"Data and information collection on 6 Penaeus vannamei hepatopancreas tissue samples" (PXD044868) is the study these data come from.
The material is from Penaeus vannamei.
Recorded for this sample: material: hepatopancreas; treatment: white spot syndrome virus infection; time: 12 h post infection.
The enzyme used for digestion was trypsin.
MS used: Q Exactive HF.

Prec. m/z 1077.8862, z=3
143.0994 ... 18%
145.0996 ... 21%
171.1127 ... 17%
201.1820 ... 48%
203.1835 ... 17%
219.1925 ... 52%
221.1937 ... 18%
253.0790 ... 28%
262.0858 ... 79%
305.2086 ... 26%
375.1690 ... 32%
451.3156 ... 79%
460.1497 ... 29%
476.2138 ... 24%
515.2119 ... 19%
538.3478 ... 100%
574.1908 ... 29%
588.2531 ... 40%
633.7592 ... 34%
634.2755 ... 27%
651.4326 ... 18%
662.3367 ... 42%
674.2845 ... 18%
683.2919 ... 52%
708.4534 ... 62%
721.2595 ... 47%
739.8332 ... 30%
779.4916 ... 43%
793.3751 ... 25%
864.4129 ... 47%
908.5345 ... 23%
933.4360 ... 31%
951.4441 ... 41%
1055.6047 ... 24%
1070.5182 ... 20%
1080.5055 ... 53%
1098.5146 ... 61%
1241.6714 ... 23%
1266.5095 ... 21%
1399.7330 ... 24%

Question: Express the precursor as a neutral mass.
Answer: That works out to 3230.637 Da: (m/z − 1.00728) × 3.

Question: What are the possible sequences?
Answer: NM(+15.99)ITGTSQADC(+57.02)AVLIVAAGTGEFEAGISK(+304.21) (prob. 90%)

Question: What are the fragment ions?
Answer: int AV 171.1127; b2 262.0858; b3 375.1690; y1 451.3156; b4 476.2138; y2 538.3478; b6 634.2755; y3 651.4326; y4 708.4534; y5 779.4916; y6 908.5345; y7 1055.6047; y9 1241.6714; b12 1266.5095; y11 1399.7330

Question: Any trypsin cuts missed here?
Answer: Count: 0.

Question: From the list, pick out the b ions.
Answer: b2, b3, b4, b6 and b12.